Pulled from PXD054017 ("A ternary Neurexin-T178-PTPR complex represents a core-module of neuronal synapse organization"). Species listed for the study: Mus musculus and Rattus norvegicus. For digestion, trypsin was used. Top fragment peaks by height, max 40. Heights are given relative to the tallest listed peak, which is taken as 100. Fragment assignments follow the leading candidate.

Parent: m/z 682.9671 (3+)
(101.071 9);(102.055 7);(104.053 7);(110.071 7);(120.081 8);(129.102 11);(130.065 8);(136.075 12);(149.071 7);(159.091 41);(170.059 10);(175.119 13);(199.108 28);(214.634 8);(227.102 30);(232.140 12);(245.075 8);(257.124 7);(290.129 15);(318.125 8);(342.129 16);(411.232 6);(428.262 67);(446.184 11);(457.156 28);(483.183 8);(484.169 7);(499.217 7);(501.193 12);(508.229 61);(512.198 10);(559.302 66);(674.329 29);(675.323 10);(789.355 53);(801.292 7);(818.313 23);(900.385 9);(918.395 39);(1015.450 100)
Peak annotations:
  1015.450 y9
  428.262 y4
  559.302 y5
  508.229 y9^2
  789.355 y7
  159.091 imm(W)
  918.395 y8
  227.102 internal-PE
  674.329 y6
  457.156 internal-PEDD
  199.108 internal-TP
  818.313 b7
  342.129 internal-PED
  290.129 a2
  175.119 y1
  232.140 y2
  446.184 b3
  101.071 imm(Q)
  900.385 y8-18
  318.125 b2
  245.075 internal-ED
  214.634 y4^2
  102.055 imm(E)
  104.053 imm(M)
  257.124 internal-QGA
  801.292 b7-17
  411.232 y4-17
Interpretation: WMQGAEDLTPEDDMPVGR
P(correct): 0.99
Mods: none
Mass error: -1.4 ppm
Cleavages seen: 11 of 17
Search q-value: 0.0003
Precursor neutral mass: 2045.879 Da